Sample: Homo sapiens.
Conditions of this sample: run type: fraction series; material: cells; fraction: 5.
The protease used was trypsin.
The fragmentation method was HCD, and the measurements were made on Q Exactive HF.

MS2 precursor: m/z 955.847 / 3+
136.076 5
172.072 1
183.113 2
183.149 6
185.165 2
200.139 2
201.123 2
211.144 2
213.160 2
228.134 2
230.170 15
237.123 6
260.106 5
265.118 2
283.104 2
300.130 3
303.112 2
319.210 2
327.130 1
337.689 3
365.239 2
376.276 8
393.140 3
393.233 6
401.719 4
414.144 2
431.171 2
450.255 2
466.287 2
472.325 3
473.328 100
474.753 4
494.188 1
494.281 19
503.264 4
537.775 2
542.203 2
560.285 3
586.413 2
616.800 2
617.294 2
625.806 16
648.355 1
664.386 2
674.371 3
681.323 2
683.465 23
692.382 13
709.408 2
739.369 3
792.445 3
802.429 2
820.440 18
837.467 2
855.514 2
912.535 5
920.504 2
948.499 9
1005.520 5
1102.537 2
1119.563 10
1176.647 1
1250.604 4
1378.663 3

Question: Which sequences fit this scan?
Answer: (+229.16)-YTPTQQGNMQVLVTYGGDPIPK(+229.16)
Certainty: 99%

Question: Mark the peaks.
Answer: 376.28 y1; 473.33 y2; 586.41 y3; 683.47 y4; 855.51 y6; 912.54 y7; 1176.65 y9; 393.23 b1; 494.28 b2; 692.38 b4; 820.44 b5; 948.50 b6; 1005.52 b7; 1119.56 b8; 1250.60 b9; 1378.66 b10; 674.37 b4-H2O; 802.43 b5-H2O; 1102.54 b8-NH3; 365.24 a1; 466.29 a2; 664.39 a4; 792.45 a5; 920.50 a6; 172.07 int GN; 183.11 int VT-H2O; 183.15 int PI-CO; 185.17 int VL-CO; 200.14 int QV-CO; 201.12 int VT; 211.14 int PI; 213.16 int VL; 228.13 int QV; 237.12 int TY-CO; 260.11 int MQ; 265.12 int TY; 300.13 int QGN; 303.11 int GNM; 327.13 int GGDP; 393.14 int YGGD; 431.17 int QGNM; 136.08 Imm-Y; 230.17 whole tag

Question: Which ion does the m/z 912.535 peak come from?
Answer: That peak, m/z 912.535, is y7: the last 7 residues (GGDPIPK), charge 1+.